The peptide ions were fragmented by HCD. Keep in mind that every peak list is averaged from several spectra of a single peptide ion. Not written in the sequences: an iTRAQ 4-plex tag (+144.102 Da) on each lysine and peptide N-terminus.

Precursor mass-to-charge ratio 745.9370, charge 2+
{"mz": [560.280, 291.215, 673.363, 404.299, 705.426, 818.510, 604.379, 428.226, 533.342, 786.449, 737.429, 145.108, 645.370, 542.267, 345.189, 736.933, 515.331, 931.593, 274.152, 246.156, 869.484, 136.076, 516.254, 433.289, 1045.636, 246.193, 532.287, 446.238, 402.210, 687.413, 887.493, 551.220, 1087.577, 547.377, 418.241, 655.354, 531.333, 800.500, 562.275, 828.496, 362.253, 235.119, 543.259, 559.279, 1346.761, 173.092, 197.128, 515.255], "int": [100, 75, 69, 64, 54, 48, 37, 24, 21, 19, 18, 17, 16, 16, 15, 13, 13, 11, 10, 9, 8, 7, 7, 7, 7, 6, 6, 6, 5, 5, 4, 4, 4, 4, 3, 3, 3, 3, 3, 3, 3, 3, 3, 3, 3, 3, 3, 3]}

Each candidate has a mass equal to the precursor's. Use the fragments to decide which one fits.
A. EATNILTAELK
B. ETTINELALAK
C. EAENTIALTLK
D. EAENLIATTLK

EATNILTAELK, listed as A. Matched fragment ions of the b and y series: 16 for A, 3 for B, 5 for C and 5 for D.

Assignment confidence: 0.99
Labelled peaks:
291.22  y1
404.30  y2
533.34  y3
604.38  y4
705.43  y5
818.51  y6
931.59  y7
1045.64  y8
274.15  b1
345.19  b2
446.24  b3
560.28  b4
673.36  b5
786.45  b6
887.49  b7
1087.58  b9
515.33  y3-H2O
687.41  y5-H2O
800.50  y6-H2O
428.23  b3-H2O
542.27  b4-H2O
543.26  b4-NH3
655.35  b5-H2O
869.48  b7-H2O
246.16  a1
418.24  a3
532.29  a4
645.37  a5
736.93  prec-H2O 2+
737.43  prec-NH3 2+
173.09  int. AT
145.11  whole tag